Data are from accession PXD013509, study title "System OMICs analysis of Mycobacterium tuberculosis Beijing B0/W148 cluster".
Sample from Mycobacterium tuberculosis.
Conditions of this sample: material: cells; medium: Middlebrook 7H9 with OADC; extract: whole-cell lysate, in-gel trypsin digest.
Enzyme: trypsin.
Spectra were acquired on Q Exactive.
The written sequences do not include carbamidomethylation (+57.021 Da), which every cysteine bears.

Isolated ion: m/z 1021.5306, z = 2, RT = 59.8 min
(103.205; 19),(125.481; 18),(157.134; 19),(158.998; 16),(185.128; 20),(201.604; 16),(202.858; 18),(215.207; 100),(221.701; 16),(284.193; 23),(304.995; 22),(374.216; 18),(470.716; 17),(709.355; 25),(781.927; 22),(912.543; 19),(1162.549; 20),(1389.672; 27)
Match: AIVAQAVLDHVTDEEYLR
Certainty: 0.60
Lower-ranked matches: something unlisted (0.40)
Observed mass: 2041.047 Da
Explained peaks: a2 at 157.134; b2 at 185.128; b3 at 284.193; y5 at 709.355; y11 at 1389.672